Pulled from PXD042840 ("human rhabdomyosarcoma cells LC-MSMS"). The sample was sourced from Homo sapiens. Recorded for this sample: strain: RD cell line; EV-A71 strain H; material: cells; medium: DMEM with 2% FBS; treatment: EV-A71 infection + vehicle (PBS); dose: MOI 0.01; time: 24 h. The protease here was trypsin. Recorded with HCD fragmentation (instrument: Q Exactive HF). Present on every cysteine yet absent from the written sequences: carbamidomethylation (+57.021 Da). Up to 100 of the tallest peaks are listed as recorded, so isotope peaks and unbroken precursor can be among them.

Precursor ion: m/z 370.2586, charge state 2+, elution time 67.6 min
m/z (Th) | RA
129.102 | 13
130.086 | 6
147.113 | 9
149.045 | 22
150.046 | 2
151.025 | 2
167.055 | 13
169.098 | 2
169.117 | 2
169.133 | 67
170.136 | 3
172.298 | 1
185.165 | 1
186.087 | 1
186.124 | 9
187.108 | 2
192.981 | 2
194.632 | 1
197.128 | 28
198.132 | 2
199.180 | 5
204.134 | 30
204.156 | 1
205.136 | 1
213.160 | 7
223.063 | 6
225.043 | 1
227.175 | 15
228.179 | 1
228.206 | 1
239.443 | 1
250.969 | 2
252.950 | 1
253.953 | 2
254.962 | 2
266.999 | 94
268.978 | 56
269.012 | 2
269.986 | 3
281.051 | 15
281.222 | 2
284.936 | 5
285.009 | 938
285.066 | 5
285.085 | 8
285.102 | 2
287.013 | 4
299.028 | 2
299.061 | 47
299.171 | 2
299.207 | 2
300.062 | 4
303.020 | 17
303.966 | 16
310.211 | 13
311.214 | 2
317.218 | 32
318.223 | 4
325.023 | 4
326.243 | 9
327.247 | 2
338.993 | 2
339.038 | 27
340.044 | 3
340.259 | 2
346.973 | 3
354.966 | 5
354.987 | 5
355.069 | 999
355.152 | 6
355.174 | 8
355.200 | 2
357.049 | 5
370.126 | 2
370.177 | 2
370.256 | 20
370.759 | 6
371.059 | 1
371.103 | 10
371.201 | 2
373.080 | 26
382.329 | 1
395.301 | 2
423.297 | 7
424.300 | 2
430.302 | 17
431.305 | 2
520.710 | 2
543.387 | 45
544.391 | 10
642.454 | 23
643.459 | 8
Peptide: PVLLLGK
Est. probability: 90%
Close rivals: -
Chemical formula: C36H66N8O8 | Calculated mass: 738.5004 Da | Mass error: +3.1 ppm | Matched intensity: 13% | Stretches of unproven order: none
Fragment assignments: a2 = 169.133, y5 = 543.387, y3 = 317.218, y2 = 204.134, b2 = 197.128, y6 = 642.454, precursor^2+ = 370.256, y4 = 430.302, y1-18 = 129.102, b3 = 310.211, y5 13C = 544.391, y1 = 147.113, y2-18 = 186.124, y6 13C = 643.459, b4 = 423.297, y1-17 = 130.086, precursor^2+ 13C = 370.759, y3 13C = 318.223, a2 13C = 170.136, a4 = 395.301, y3-18 = 299.207, y4 13C = 431.305, b3 13C = 311.214, b2 13C = 198.132, y2-17 = 187.108, b4 13C = 424.300, y2 13C = 205.136